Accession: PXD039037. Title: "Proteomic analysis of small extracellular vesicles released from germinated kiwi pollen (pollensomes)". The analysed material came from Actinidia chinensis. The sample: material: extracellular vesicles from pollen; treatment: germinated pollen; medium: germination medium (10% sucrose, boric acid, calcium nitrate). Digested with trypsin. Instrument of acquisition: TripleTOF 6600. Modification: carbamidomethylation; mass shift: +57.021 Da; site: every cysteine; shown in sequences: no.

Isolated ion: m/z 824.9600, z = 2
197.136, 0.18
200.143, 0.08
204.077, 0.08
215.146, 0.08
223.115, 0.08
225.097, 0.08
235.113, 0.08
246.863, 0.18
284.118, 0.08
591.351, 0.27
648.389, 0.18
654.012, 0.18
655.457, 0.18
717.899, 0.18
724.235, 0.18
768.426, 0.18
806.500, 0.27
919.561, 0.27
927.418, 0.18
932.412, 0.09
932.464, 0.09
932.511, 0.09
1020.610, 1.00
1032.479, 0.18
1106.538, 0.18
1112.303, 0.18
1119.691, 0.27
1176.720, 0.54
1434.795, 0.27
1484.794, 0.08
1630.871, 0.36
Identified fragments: y5 591.351 | y13²⁺ 717.899 | y14²⁺ 768.426 | y8 919.561 | y9 1020.610 | y10 1119.691 | y11 1176.720 | y13 1434.795 | b14-H2O 1484.794
Suggested sequence: ITEEGVTLSKPYALK
Estimated confidence: 0.99
Could also be: none in contention
Modified residues: none
Molecular formula: C75H125N17O24
Calculated mass: 1647.9083 Da
Precursor mass error: -1.8 ppm
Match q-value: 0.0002
Protein: Proteasome subunit beta type-4 like (CEY00_Acc25931, A0A2R6PQ14)
Location: 210-224
Protein's organism: Actinidia chinensis
Residues the ladder does not order: L8-K10, P11-K15